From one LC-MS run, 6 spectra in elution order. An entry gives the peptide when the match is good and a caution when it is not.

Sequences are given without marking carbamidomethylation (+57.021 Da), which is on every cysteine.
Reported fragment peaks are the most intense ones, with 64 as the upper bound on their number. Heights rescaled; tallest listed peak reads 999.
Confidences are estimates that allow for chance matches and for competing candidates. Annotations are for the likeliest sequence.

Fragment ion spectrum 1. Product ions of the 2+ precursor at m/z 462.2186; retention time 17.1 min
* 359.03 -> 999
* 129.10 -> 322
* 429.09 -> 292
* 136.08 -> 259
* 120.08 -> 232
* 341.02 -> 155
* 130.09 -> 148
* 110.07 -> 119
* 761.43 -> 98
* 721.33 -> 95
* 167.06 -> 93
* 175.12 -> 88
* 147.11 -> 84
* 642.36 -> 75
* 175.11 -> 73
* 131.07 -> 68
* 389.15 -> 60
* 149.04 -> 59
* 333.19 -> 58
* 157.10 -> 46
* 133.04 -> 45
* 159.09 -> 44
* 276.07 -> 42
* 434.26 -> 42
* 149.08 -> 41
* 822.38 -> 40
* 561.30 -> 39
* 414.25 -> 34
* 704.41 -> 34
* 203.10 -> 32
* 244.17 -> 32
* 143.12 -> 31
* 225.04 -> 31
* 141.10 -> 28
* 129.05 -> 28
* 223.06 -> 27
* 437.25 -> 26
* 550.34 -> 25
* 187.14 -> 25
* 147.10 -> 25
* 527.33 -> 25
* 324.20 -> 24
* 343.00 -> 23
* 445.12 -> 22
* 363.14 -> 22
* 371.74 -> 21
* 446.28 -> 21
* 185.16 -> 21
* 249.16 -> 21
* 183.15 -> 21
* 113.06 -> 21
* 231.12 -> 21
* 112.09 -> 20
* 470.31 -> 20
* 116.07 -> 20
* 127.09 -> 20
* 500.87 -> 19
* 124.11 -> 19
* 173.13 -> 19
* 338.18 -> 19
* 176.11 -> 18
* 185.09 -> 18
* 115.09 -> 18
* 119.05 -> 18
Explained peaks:
147.11  y(1)+ +K
333.19  y(2)+ +W
446.28  y(3)+ +L
561.30  y(4)+ +D
721.33  y(5)+ +C
822.38  y(6)+ +T
203.10  b(2)+ +TT
129.10  y(1)-H2O+
130.09  y(1)-NH3+
185.09  b(2)-H2O+
175.11  a(2)+
133.04  immonium C(cam)
159.09  immonium W
Possible identities:
  TTCDLWK (prob. 0.90)
Modifications: only the fixed ones | Bonds covered: 6 of 6

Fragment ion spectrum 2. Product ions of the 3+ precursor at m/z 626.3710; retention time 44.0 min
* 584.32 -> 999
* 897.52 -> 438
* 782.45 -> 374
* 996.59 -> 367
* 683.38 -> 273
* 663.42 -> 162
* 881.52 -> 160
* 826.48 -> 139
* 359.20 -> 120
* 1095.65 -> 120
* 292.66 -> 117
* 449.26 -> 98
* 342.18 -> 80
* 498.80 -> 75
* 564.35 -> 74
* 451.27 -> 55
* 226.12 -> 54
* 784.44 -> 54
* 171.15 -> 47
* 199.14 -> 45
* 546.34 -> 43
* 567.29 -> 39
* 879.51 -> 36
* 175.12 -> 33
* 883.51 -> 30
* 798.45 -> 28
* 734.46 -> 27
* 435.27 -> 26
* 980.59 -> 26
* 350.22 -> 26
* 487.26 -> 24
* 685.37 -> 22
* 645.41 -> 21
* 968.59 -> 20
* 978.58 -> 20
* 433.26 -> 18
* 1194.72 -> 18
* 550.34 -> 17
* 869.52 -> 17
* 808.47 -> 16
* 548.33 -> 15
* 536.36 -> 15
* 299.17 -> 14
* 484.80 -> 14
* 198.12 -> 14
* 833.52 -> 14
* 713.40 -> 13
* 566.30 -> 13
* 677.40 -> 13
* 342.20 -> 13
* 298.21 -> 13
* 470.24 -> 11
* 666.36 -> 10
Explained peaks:
175.12  y(1)+ +R
359.20  y(3)+ +PS
487.26  y(4)+ +Q
584.32  y(5)+ +P
292.66  y(5)++
683.38  y(6)+ +V
342.20  y(6)++
782.45  y(7)+ +V
881.52  y(8)+ +V
980.59  y(9)+ +V
350.22  b(3)+ +IVH
451.27  b(4)+ +T
564.35  b(5)+ +L
663.42  b(6)+ +V
826.48  b(7)+ +Y
897.52  b(8)+ +A
449.26  b(8)++
996.59  b(9)+ +V
498.80  b(9)++
1095.65  b(10)+ +V
548.33  b(10)++
1194.72  b(11)+ +V
342.18  y(3)-NH3+
470.24  y(4)-NH3+
566.30  y(5)-H2O+
567.29  y(5)-NH3+
666.36  y(6)-NH3+
433.26  b(4)-H2O+
546.34  b(5)-H2O+
645.41  b(6)-H2O+
879.51  b(8)-H2O+
978.58  b(9)-H2O+
536.36  a(5)+
869.52  a(8)+
968.59  a(9)+
171.15  int(VV-CO)
198.12  int(PQ-CO)
199.14  int(VV)
226.12  int(PQ)
298.21  int(VVV)
Possible identities:
  IVHTLVYAVVVVPQPSR (prob. 0.99)
Modifications: none | Bonds covered: 13 of 16

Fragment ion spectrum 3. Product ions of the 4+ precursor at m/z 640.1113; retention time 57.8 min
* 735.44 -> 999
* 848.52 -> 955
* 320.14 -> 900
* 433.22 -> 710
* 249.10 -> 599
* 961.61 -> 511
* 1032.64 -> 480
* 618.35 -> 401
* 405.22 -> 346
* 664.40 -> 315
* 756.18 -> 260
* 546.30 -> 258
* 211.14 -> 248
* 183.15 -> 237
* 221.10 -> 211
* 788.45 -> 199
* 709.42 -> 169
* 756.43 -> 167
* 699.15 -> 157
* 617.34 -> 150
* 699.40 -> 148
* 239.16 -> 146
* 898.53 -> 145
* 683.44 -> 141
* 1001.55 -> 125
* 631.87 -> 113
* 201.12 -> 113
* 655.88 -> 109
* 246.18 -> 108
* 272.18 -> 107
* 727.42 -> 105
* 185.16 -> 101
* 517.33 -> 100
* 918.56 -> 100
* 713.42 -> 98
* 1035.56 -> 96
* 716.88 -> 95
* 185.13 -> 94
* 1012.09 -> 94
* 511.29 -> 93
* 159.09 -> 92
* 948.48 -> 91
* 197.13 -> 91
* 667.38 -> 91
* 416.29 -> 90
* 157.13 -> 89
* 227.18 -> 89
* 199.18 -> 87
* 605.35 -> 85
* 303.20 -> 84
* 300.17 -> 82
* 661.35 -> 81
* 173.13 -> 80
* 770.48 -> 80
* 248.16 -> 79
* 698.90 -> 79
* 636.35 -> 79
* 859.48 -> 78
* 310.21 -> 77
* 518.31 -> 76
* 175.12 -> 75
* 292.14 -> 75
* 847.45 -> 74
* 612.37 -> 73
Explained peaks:
713.42  y(6)+
1001.55  y(8)+ +CK
655.88  y(11)++ +PLV
185.13  b(2)+ +LA
300.17  y(5)-NH3++
157.13  a(2)+
159.09  immonium W
Possible identities:
  LAVDHPWLLTTPLVCKPDQLIK (prob. 0.60)
  another sequence or form (prob. 0.40)

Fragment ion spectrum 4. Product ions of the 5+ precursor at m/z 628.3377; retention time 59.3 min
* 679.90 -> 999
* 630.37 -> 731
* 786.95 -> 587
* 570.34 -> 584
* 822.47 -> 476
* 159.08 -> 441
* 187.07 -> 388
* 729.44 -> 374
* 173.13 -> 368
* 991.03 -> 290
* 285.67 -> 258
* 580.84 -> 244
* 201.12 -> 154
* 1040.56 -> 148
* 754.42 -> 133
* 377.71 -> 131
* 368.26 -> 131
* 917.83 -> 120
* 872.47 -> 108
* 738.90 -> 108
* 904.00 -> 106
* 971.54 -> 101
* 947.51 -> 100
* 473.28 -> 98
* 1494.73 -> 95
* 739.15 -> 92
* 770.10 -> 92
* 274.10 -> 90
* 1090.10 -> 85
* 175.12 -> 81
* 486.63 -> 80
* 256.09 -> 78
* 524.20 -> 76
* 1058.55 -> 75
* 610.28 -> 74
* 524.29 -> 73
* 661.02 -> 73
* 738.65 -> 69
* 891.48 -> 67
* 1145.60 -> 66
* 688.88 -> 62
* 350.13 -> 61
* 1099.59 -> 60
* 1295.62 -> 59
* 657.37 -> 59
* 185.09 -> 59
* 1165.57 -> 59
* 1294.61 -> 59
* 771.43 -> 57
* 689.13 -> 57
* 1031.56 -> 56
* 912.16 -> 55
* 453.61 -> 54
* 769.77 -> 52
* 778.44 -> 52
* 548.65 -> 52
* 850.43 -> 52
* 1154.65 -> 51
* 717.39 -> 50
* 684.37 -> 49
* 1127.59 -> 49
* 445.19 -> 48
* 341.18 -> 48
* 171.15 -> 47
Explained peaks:
175.12  y(1)+ +R
473.28  y(5)+
570.34  y(6)+ +P
285.67  y(6)++
657.37  y(7)+ +S
754.42  y(8)+ +P
377.71  y(8)++
891.48  y(9)+ +H
524.29  y(10)++ +R
580.84  y(11)++ +L
630.37  y(12)++ +V
679.90  y(13)++ +V
453.61  y(13)+++
729.44  y(14)++ +V
486.63  y(14)+++
786.95  y(15)++ +D
822.47  y(16)++ +A
548.65  y(16)+++
904.00  y(17)++ +Y
947.51  y(18)++ +S
991.03  y(19)++ +S
661.02  y(19)+++
1040.56  y(20)++ +V
1090.10  y(21)++ +V
769.77  y(22)+++ +K
917.83  y(26)+++
187.07  b(2)+ +GE
274.10  b(3)+ +S
1494.73  b(14)+
778.44  y(15)-NH3++
1031.56  y(20)-H2O++
256.09  b(3)-H2O+
159.08  a(2)+
173.13  int(SL-CO)
185.09  int(PS)
201.12  int(SL)
350.13  int(YAD)
445.19  int(SLED)
770.10  y(22)+++ iso1
Possible identities:
  GESLEDSIKVVSSYADVVVLRHPSPGAVAR (prob. 0.99)
Modifications: none | Bonds covered: 22 of 29

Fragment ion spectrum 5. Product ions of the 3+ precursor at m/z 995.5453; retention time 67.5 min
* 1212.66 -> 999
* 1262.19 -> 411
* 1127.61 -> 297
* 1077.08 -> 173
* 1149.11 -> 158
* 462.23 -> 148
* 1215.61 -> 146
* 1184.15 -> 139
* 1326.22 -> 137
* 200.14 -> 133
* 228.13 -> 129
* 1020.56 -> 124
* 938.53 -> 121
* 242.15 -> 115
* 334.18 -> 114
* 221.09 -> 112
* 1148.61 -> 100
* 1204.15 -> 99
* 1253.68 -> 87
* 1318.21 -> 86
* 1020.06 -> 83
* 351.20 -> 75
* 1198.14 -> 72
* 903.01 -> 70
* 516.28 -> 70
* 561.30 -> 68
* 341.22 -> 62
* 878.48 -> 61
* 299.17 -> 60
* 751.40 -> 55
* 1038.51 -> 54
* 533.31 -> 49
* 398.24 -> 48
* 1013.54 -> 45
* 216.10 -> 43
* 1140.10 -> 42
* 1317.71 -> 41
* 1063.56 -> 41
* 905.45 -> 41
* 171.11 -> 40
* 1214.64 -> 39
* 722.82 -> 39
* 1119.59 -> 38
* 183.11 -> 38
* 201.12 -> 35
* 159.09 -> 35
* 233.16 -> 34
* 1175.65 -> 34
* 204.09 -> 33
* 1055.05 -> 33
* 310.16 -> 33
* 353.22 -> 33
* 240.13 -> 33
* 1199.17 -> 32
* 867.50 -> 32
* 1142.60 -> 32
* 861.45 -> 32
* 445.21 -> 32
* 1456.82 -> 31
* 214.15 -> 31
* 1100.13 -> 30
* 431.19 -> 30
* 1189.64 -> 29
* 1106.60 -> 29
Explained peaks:
867.50  y(15)++
903.01  y(16)++ +A
938.53  y(17)++ +A
1020.06  y(18)++ +Y
1077.08  y(19)++ +N
1127.61  y(20)++ +T
1184.15  y(21)++ +L
1212.66  y(22)++ +G
1262.19  y(23)++ +V
1326.22  y(24)++ +Q
221.09  b(2)+ +YG
334.18  b(3)+ +I
462.23  b(4)+ +Q
561.30  b(5)+ +V
1175.65  y(21)-NH3++
1204.15  y(22)-NH3++
1253.68  y(23)-NH3++
1317.71  y(24)-NH3++
445.21  b(4)-NH3+
533.31  a(5)+
171.11  int(GI)
200.14  int(QV-CO)
214.15  int(IQ-CO)
216.10  int(TN)
228.13  int(QV)
242.15  int(IQ)
299.17  int(GIQ)
341.22  int(IQV)
398.24  int(GIQV)
1020.56  y(18)++ iso1
1318.21  y(24)-NH3++ iso1
Possible identities:
  YGIQVGLTNYAAAYCTGLLVARRVLNK (prob. 0.90)
Modifications: only the fixed ones | Bonds covered: 11 of 26

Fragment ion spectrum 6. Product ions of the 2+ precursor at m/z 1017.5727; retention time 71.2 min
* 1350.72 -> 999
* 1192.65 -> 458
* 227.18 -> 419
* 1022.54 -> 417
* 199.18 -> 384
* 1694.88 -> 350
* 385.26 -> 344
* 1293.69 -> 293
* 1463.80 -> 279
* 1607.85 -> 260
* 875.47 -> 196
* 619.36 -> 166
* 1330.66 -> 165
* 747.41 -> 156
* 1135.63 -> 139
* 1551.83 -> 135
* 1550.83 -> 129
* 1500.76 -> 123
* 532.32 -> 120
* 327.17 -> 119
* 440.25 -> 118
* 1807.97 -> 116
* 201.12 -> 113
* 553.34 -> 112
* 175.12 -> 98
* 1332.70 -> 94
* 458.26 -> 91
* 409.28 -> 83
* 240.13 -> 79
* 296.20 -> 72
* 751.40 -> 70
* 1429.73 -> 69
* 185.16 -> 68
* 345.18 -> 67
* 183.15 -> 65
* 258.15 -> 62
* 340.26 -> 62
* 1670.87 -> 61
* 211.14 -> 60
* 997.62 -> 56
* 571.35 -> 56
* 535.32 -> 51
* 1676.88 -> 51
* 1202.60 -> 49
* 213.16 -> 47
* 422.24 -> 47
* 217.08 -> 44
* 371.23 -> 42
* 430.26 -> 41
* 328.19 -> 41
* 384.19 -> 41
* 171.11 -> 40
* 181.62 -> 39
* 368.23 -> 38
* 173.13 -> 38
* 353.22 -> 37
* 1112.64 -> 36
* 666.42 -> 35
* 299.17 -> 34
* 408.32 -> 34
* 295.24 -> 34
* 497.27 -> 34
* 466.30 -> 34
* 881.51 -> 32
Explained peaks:
175.12  y(1)+ +R
385.26  y(3)+ +PL
532.32  y(4)+ +F
619.36  y(5)+ +S
747.41  y(6)+ +Q
875.47  y(7)+ +Q
1022.54  y(8)+ +F
1135.63  y(9)+ +L
1192.65  y(10)+ +G
1293.69  y(11)+ +T
1350.72  y(12)+ +G
1463.80  y(13)+ +L
1550.83  y(14)+ +S
1607.85  y(15)+ +G
1694.88  y(16)+ +S
1807.97  y(17)+ +L
227.18  b(2)+ +LL
340.26  b(3)+ +L
571.35  b(6)+ +SGS
368.23  y(3)-NH3+
1332.70  y(12)-H2O+
1676.88  y(16)-H2O+
409.28  b(4)-H2O+
466.30  b(5)-H2O+
553.34  b(6)-H2O+
666.42  b(7)-H2O+
881.51  b(10)-H2O+
199.18  a(2)+
171.11  int(LG)
173.13  int(LS-CO)
183.15  int(PL-CO)
201.12  int(LS)
211.14  int(PL)
240.13  int(LSG-H2O)
258.15  int(LSG)
345.18  int(LSGS)
371.23  int(LLSG)
1551.83  y(14)+ iso1
Possible identities:
  LLLSGSLGTGLFQQSFPLR (prob. 0.99)
Modifications: none | Bonds covered: 16 of 18

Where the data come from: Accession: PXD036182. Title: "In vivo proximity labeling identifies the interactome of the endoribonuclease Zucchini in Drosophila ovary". organism=Drosophila melanogaster. Ovaries lysed in SDS, acetone precipitated, urea denatured, reduced, alkylated, trypsin digested; biotinylated peptides enriched on streptavidin beads and eluted with acetonitrile/TFA; label-free LC-MS/MS on Orbitrap Eclipse. Sample conditions: material: ovary; genotype: transgenic Zucchini-TurboID; treatment: bait: Zucchini-TurboID; extract: streptavidin-enriched biotinylated peptides. Proteins were subjected to digestion with trypsin. Data were collected with HCD fragmentation on Orbitrap Eclipse.